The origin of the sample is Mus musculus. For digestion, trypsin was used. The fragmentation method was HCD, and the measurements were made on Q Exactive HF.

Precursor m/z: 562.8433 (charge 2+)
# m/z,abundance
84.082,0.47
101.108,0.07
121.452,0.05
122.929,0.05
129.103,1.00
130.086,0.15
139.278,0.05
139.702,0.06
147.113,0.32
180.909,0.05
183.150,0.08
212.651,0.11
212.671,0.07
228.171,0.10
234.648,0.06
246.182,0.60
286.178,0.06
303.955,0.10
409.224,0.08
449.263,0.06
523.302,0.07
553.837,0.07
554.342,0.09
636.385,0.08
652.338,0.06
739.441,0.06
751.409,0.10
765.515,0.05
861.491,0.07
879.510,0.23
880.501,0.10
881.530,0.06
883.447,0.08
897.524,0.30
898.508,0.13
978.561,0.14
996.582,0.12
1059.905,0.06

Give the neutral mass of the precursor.
The m/z less the proton mass (1.00728), all multiplied by 2, is 1123.672 Da.

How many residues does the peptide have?
10 residues in total.

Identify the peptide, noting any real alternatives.
KVSAHIKDVK (near certain)

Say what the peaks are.
mz,ion
147.113,y_1+ +K
246.182,y_2+ +V
739.441,y_6+
897.524,y_8+ +SA
449.263,y_8++
996.582,y_9+ +V
228.171,b_2+ +KV
523.302,b_5+ +SAH
636.385,b_6+ +I
879.510,b_8+ +KD
978.561,b_9+ +V
129.103,y_1-H2O+
130.086,y_1-NH3+
880.501,y_8-NH3+
861.491,b_8-H2O+
101.108,a_1+
553.837,prec-H2O++
409.224,int. SAHI
84.082,immonium K-NH3
554.342,prec-H2O++ isotope

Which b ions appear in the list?
b2, b5, b6, b8 and b9.